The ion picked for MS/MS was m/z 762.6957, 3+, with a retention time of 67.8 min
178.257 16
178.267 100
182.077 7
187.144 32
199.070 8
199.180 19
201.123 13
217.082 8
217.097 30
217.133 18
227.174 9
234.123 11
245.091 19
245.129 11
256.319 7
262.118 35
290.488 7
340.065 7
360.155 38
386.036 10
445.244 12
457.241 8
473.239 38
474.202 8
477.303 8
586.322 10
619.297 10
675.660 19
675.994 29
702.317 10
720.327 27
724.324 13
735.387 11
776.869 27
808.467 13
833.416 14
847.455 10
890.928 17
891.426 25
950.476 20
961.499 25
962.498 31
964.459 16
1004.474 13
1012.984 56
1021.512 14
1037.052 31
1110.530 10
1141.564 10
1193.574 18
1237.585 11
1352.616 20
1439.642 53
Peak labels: 1012.984 [y18(2+)], 1439.642 [y13], 360.155 [internal PFD], 473.239 [internal PFDL], 262.118 [b2], 675.994 [y18(3+) isotope], 776.869 [y14(2+)], 720.327 [y13(2+)], 891.426 [y16(2+) isotope], 950.476 [y8], 1352.616 [y12], 675.660 [y18(3+)], 245.091 [b2-NH3], 890.928 [y16(2+)], 964.459 [y17(2+)], 1021.512 [y9], 833.416 [y15(2+)], 735.387 [y6], 234.123 [a2], 1237.585 [y11], 586.322 [internal PFDLI], 619.297 [y11(2+)], 477.303 [y4]
Top candidate: FNPFDLISDSEASQEETTKK
ID confidence: confident, 99%
Mods: none; Elemental formula: C99H152N24O38; Calculated monoisotopic mass: 2285.0699 Da; Precursor mass error: -2.0 ppm; Share of listed intensity explained: 51%; Cleavages seen: 12 of 19; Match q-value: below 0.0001; Observed mass: 2285.065 Da; Residues whose order the peaks leave open: F1-N2, S10-E11, S13-Q14, T17-K20

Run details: Sample conditions: organism: Papio (baboon). The peptides come from proteins digested with trypsin. Acquisition details: instrument Orbitrap Fusion Lumos, fragmentation HCD.